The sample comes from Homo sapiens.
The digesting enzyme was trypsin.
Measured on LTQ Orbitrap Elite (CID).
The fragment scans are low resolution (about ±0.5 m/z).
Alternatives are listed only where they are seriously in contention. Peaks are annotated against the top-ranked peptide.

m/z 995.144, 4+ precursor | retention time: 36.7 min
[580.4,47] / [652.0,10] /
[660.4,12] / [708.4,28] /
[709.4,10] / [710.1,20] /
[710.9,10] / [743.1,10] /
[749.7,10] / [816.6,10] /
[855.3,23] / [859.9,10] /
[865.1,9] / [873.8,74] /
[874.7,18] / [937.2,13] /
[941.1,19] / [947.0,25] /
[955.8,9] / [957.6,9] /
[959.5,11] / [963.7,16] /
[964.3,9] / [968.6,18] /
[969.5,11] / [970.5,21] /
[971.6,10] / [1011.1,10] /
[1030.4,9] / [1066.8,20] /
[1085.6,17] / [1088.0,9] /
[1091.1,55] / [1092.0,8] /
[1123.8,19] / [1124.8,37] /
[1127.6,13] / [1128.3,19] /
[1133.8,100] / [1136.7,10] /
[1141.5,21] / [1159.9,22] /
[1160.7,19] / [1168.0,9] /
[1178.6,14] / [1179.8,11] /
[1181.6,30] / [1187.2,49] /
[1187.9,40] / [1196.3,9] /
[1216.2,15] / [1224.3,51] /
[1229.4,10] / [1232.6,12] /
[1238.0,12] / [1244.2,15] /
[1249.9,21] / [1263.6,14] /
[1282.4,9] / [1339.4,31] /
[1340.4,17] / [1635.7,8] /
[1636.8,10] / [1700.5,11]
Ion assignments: {"b29+++": 1133.8, "b15++": 873.8, "b28+++": 1091.1, "b21++": 1224.3, "b30+++": 1187.2, "y5": 580.4, "b23++": 1339.4, "y20++": 1181.6, "y6": 708.4, "y7": 855.3, "y10": 1141.5, "b32+++": 1249.9, "y8": 970.5, "b12++": 710.1, "b18++": 1066.8, "b11++": 660.4, "y8 iso1": 971.6, "y6 iso1": 709.4, "b28++": 1635.7}
Peptide matches:
  C[Carbamidomethyl]TDAVGDRRQC[Carbamidomethyl]VPTEPC[Carbamidomethyl]EDAEDDC[Carbamidomethyl]GNDFQC[Carbamidomethyl]STGR | almost certain
Mods: carbamidomethylation on C1, carbamidomethylation on C11, carbamidomethylation on C17, carbamidomethylation on C24 and carbamidomethylation on C30 | Protein: Complement component C9 (C9, P02748) | Position in protein: 78-111 | Taxon: Homo sapiens